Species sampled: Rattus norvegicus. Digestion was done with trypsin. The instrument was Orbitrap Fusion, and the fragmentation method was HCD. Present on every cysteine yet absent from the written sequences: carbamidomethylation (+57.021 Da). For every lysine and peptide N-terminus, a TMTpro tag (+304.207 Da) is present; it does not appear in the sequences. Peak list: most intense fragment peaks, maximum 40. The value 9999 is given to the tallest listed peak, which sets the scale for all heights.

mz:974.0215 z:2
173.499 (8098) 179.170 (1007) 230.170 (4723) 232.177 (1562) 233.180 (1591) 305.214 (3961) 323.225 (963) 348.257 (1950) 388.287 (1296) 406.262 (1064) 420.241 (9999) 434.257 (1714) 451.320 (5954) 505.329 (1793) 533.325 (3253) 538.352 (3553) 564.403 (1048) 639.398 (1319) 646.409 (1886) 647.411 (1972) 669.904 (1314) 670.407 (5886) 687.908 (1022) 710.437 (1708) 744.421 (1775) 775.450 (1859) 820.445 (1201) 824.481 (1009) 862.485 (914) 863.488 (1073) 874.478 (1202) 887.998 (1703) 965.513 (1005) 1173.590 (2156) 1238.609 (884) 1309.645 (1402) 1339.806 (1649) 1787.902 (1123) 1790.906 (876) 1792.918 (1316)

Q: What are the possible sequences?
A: DILESCTNATSK
Estimated probability: 99%

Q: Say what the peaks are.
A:
* 451.320 = y1 +K
* 538.352 = y2 +S
* 639.398 = y3 +T
* 710.437 = y4 +A
* 824.481 = y5 +N
* 420.241 = b1 +D
* 533.325 = b2 +I
* 646.409 = b3 +L
* 775.450 = b4 +E
* 862.485 = b5 +S
* 505.329 = a2
* 965.513 = parent-NH3²⁺
* 305.214 = tag ion

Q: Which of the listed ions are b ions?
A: b1, b2, b3, b4 and b5.

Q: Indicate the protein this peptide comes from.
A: Cationic amino acid transporter 2 (Slc7a2, B5D5N9), residues 449 to 460 (not unique: other genes encoding it, 2).

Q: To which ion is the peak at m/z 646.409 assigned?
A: m/z 646.409 = b3; the first 3 residues (DIL), charge 1+.

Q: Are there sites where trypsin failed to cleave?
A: Count: 0.